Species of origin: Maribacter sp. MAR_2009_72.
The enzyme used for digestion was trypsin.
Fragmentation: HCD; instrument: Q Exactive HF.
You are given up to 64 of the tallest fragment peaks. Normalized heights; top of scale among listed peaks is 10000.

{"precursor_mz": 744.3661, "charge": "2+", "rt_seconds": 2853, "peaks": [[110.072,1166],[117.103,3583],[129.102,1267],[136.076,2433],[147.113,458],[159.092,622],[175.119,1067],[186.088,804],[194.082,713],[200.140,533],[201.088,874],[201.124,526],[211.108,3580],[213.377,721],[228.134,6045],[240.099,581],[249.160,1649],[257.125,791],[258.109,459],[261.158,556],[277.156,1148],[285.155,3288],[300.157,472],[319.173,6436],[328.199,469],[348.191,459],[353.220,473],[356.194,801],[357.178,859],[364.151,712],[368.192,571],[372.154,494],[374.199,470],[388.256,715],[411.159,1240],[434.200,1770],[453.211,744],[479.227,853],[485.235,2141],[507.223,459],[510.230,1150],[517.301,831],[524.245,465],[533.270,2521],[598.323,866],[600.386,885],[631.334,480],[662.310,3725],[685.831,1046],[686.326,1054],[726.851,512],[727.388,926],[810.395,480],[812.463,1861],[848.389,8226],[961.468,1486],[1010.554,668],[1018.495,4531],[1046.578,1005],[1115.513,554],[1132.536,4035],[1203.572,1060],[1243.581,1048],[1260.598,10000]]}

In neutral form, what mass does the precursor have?
1486.718 Da, where the mass equals 2 times (m/z − 1.00728).

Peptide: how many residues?
14 residues long.

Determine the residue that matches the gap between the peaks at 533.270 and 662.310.
The residue mass of glutamate (E) is 129.043, which matches the gap of 129.040.

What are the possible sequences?
VQGANGLWEVDGSR, 0.99

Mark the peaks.
y(12): 1260.598
y(7): 848.389
y(3): 319.173
b(2): 228.134
y(9): 1018.495
y(10): 1132.536
y(6): 662.310
b(2)-NH3: 211.108
b(3): 285.155
y(5): 533.270
y(4): 434.200
y(8): 961.468
b(6)-NH3: 510.230
y(1): 175.119
y(11): 1203.572
y(12)-NH3: 1243.581
y(13)-H2O^2+: 685.831
internal-QG: 186.088
b(4): 356.194
internal-QGA: 257.125
b(5)-NH3: 453.211
immonium W: 159.092
y(10)-NH3: 1115.513
a(2): 200.140
a(4): 328.199

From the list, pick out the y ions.
y1, y3, y4, y5, y6, y7, y8, y9, y10, y11 and y12.